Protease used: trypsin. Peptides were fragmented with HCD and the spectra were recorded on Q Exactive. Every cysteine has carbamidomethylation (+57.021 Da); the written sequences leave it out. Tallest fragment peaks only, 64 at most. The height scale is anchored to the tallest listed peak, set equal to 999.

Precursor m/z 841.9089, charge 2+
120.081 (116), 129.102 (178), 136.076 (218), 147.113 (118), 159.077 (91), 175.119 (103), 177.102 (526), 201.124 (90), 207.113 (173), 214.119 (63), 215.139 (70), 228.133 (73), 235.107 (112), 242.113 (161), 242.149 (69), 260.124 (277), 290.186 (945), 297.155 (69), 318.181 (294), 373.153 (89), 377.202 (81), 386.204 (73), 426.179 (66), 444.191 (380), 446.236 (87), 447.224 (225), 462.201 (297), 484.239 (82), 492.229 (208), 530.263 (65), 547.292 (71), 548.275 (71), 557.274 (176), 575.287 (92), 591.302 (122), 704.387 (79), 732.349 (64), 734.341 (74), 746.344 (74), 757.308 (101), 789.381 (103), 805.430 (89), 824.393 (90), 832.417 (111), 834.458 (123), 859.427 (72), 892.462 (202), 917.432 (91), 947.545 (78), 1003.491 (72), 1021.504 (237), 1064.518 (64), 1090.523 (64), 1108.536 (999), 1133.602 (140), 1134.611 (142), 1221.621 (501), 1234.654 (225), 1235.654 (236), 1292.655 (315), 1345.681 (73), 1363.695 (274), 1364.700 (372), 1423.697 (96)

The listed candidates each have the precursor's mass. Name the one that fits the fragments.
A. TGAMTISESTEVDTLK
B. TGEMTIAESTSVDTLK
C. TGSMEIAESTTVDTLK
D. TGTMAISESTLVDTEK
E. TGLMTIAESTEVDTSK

Answer: D
Matched ions (b and y): 10 for A, 2 for B, 2 for C, 16 for D and 2 for E.

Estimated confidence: confident
Peak identities: 129.102 is y1-H2O, 147.113 is y1, 159.077 is b2, 201.124 is internal IS, 215.139 is internal TL, 242.113 is b3-H2O, 260.124 is b3, 373.153 is b4-H2O, 377.202 is y3, 444.191 is b5-H2O, 462.201 is b5, 492.229 is y4, 547.292 is a6, 557.274 is b6-H2O, 575.287 is b6, 591.302 is y5, 704.387 is y6, 805.430 is y7, 892.462 is y8, 1003.491 is y9-H2O, 1021.504 is y9, 1090.523 is y10-H2O, 1108.536 is y10, 1221.621 is y11, 1292.655 is y12, 1423.697 is y13